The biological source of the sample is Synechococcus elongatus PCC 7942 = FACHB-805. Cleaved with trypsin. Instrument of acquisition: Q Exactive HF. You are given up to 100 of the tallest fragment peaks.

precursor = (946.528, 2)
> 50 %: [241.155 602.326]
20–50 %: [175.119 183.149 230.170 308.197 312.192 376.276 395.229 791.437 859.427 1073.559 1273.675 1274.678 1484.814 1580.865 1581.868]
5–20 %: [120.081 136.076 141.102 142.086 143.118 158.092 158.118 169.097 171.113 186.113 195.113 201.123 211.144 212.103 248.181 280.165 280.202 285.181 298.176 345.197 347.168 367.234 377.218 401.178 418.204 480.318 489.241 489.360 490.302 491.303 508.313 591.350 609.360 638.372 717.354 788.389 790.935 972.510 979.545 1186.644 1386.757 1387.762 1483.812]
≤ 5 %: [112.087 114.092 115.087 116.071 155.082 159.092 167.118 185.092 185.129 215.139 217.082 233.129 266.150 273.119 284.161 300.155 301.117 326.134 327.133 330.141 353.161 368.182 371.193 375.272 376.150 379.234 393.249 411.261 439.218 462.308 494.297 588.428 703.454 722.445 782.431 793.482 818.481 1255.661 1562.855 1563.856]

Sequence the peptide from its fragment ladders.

The precursor, m/z 946.528 with charge state 2+, has neutral mass 1891.041 Da.

y-ion ladder, read starting at the C-terminus, from H2O plus a proton (19.018):
y1 175.119: +156.101 = R
y3 347.168: +172.049 = a gap (could be D + G, in either order)
y4 418.204: +71.036 = A
y5 489.241: +71.037 = A
y6 602.326: +113.085 = L/I
y7 717.354: +115.028 = D
y8 788.389: +71.035 = A
y9 859.427: +71.038 = A
y10 972.510: +113.083 = L/I
y11 1073.559: +101.049 = T
y12 1186.644: +113.085 = L/I
y13 1273.675: +87.031 = S
y14 1386.757: +113.082 = L/I
y15 1483.812: +97.055 = P
y16 1580.865: +97.053 = P
Delta (MH+ - last y): 311.18 = unidentified residues

The b-ion series, read from the N-terminus, with a start of 1.007 (one proton):
b1 142.086: +141.079 = V with the terminal +42.01
b2 241.155: +99.069 = V
b3 312.192: +71.037 = A

Partial sequence: [Acetyl]-VVAPPLSLTLAADLAA{172.049}R. Read L as L or I.

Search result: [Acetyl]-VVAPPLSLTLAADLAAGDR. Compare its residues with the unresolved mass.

- GD: calculated 172.048, observed 172.049
Calculated mass 1891.041 Da; observed 1891.041 Da.

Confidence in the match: very high, 99%
Peaks accounted for:
  241.155 b2
  602.326 y6
  175.119 y1
  1581.868 y16 iso1
  1073.559 y11
  859.427 y9
  791.437 y16++ iso1
  308.197 int(PPL)
  395.229 int(PPLS)
  312.192 b3
  1580.865 y16
  1484.814 y15 iso1
  1274.678 y13 iso1
  183.149 int(PL-CO)
  1273.675 y13
  972.510 y10
  298.176 int(PLS)
  788.389 y8
  790.935 y16++
  1483.812 y15
  211.144 int(PL)
  1186.644 y12
  195.113 int(PP)
  280.165 int(PLS-H2O)
  1387.762 y14 iso1
  489.241 y5
  418.204 y4
  717.354 y7
  1386.757 y14
  141.102 int(AP-CO)
  169.097 int(AP)
  347.168 y3
  508.313 int(PPLSL)
  609.360 int(PPLSLT)
  201.123 int(LS)
  143.118 int(VA-CO)
  142.086 b1
  171.113 int(VA)
  158.092 y1-NH3
  401.178 y4-NH3
  266.150 int(APP)
  1563.856 y16-H2O iso1
  167.118 int(PP-CO)
  114.092 a1
  300.155 int(ADL)
  330.141 y3-NH3
  371.193 int(LAAD)
  215.139 int(LT)
  112.087 Imm-R-NH3
  185.129 int(LA)
  379.234 int(APPL)
  1562.855 y16-H2O
  1255.661 y13-H2O
  273.119 y2-NH3
  411.261 int(PLSL)